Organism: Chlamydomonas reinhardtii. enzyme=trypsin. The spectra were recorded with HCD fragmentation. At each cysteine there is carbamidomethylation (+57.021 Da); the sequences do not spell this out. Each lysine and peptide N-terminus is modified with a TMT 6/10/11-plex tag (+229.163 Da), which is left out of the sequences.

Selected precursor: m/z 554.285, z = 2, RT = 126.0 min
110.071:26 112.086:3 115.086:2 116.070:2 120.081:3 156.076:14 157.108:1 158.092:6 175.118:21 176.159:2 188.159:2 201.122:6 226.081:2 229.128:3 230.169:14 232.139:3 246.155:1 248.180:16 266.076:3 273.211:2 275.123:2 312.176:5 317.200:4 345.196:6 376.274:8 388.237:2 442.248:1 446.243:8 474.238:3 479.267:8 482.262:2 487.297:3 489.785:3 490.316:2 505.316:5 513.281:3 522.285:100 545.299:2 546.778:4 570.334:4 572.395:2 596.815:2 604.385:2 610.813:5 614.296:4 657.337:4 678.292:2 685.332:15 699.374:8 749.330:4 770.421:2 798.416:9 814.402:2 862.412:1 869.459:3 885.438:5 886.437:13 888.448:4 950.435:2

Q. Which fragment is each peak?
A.
112.086,immonium R-NH3
157.108,y1-H2O
158.092,y1-NH3
175.118,y1
229.128,y2-NH3
230.169,intact tag
246.155,y2
317.200,a1
345.196,b1
446.243,a2
474.238,b2
487.297,y5
522.285,parent-CH4SO++
570.334,y6-CH4SO
614.296,b4-CH4SO
678.292,b4
685.332,b5-CH4SO
699.374,y7-CH4SO
749.330,b5
798.416,b6-CH4SO
862.412,b6

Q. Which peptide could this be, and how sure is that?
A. DEM(+15.99)GALAR - 0.99

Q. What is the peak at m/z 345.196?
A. The peak at m/z 345.196 belongs to b1, i.e. the first residue (D), charge 1+.

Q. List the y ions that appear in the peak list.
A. y1, y2 and y5.